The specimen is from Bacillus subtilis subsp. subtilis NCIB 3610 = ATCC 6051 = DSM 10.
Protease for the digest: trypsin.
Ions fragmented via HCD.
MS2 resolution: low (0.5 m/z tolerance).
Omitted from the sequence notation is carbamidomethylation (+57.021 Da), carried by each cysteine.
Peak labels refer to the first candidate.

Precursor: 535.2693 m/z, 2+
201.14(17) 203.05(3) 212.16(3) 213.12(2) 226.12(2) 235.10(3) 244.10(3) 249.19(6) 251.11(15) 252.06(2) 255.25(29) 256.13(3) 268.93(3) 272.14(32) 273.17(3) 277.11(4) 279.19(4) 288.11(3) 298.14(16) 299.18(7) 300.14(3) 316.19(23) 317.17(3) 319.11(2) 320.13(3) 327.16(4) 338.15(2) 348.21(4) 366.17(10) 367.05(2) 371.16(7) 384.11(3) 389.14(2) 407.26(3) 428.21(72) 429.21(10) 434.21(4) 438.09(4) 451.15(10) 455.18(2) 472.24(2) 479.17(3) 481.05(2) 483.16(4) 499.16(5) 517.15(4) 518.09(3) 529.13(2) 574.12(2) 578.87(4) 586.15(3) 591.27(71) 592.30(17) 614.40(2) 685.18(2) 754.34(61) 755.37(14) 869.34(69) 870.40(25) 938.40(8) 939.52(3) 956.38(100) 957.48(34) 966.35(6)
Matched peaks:
| m/z | ion |
|---|---|
| 201.14 | b2 |
| 272.14 | y2 |
| 288.11 | a3 |
| 298.14 | b3-H2O |
| 316.19 | b3 |
| 371.16 | y3 |
| 428.21 | y4 |
| 429.21 | y4+i |
| 451.15 | a4 |
| 479.17 | b4 |
| 591.27 | y5 |
| 592.30 | y5+i |
| 754.34 | y6 |
| 755.37 | y6+i |
| 869.34 | y7 |
| 870.40 | y7+i |
| 938.40 | y8-H2O |
| 939.52 | y8-H2O+i |
| 956.38 | y8 |
| 957.48 | y8+i |
Peptide call: ISDYYGVPR
Est. probability: 99%
Modified residues: none
Formula: C49H72N12O15
Calculated mass: 1068.5240 Da
Precursor mass error: +0.0 ppm
Protein match: 5-amino-6-(5-phospho-D-ribitylamino)uracil phosphatase YitU (yitU, P70947)
Species: Bacillus subtilis
Order taken from the database: P8-R9